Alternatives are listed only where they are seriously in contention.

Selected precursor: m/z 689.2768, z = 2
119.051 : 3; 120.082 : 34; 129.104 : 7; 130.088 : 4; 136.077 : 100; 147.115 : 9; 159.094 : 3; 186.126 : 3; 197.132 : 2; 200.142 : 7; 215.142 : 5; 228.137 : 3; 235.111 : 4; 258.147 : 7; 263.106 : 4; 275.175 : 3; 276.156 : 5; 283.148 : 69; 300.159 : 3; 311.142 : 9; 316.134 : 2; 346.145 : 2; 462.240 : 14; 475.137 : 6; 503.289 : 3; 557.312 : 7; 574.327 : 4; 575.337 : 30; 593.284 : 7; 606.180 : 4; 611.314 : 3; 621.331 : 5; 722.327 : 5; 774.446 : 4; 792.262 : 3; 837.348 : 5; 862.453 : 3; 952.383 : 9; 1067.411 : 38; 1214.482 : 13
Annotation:
120.082  imm(F)
129.104  y1-H2O
130.088  y1-NH3
136.077  imm(Y)
147.115  y1
159.094  imm(W)
235.111  int FD-CO
258.147  y2-H2O
263.106  int FD
276.156  y2
283.148  a2
311.142  b2
316.134  int WE
462.240  y3
475.137  int DDDE
593.284  y4
722.327  y5
837.348  y6
952.383  y7
1067.411  y8
1214.482  y9
Candidate peptides:
1. YFDDDEMWEK - 0.99
PTMs: none
Molecular formula: C62H80N12O22S
Theoretical neutral mass: 1376.5231 Da
Precursor mass error: +11.6 ppm
Intensity explained: 79%
Backbone bonds with an ion: 9 of 9
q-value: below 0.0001
Measured neutral mass: 1376.539 Da
Order not shown by the fragments: none

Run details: Sample details: material: bacterial cells; medium: meat simulation medium; time: exponential growth phase. The protease here was trypsin. Instrument: Q Exactive HF-X, HCD.